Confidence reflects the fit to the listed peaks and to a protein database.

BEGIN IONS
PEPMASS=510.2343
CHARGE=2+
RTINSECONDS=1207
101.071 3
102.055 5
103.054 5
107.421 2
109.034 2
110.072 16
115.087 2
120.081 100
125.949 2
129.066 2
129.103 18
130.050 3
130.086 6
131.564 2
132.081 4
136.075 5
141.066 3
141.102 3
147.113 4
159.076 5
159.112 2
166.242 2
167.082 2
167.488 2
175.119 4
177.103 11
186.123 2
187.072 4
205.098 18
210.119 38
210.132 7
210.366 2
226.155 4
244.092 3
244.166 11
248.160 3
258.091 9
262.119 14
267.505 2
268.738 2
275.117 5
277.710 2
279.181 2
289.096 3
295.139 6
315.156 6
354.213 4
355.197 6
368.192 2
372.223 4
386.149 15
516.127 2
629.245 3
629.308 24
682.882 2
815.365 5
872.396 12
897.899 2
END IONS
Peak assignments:
- 101.07: imm Q
- 102.06: imm E
- 120.08: imm F
- 129.10: y1-H2O
- 130.09: y1-NH3
- 147.11: y1
- 159.08: int. GE-CO
- 177.10: a2
- 187.07: int. GE
- 205.10: b2
- 226.16: y2-H2O
- 244.09: int. GGE
- 244.17: y2
- 258.09: int. PC(+57.02)
- 262.12: b3
- 289.10: int. C(+57.02)Q
- 315.16: y5^2
- 354.21: y3-H2O
- 355.20: y3-NH3
- 372.22: y3
- 386.15: int. PC(+57.02)Q
- 629.31: y5
- 815.37: y7
- 872.40: y8
Best candidate: FGGEPC(+57.02)QPK
Assignment confidence: 0.99
PTMs: carbamidomethylation on C6 | Elemental formula: C44H66N12O14S | Theoretical neutral mass: 1018.4542 Da | Bonds covered: 7 of 8 | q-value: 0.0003

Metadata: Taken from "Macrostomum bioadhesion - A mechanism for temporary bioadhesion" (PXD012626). Species: Macrostomum lignano. Conditions of this sample: strain: DV1. Digestion enzyme: trypsin. Acquisition: HCD on Q Exactive.